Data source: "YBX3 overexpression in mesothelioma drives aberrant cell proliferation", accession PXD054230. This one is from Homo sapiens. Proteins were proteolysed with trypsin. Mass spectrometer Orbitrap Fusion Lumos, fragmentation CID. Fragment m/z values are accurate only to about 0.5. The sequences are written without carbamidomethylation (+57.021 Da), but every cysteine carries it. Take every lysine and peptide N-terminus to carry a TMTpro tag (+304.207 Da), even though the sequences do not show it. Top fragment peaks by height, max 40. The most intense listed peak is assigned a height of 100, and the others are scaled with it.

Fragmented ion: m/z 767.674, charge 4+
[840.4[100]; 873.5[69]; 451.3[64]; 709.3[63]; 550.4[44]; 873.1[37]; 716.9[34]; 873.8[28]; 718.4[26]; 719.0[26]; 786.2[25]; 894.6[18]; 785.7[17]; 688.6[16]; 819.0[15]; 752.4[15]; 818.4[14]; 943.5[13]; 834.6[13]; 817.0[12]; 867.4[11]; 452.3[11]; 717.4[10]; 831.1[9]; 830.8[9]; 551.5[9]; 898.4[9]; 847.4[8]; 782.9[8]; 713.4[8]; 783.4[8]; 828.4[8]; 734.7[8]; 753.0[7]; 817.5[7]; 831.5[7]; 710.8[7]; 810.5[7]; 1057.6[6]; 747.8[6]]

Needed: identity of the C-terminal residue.
K (lysine).

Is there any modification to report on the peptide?
None to report.

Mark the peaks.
{"y1 +K": 451.3, "y2 +V": 550.4, "y3 +Y": 713.4, "y4 +D": 828.4, "y5 +D": 943.5, "y6^2 +K": 688.6, "y7^2 +G": 716.9, "y8^2 +A": 752.4, "y9^2 +E": 817.0, "y10^2 +Y": 898.4, "b5": 894.6, "b6 +Y": 1057.6, "b9^2 +TNY": 718.4, "b10^2 +E": 782.9, "b11^2 +A": 818.4, "b12^2 +G": 847.4, "y4-18": 810.5, "y1 13C": 452.3, "y2 13C": 551.5}

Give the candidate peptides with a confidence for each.
1. YISLIYTNYEAGKDDYVK	almost certain

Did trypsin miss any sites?
After K13; 1 in total.

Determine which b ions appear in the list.
b5, b6, b9, b10, b11 and b12.

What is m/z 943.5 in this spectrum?
The peak at m/z 943.5 comes from y5, that is, the last 5 residues (DDYVK), charge 1+.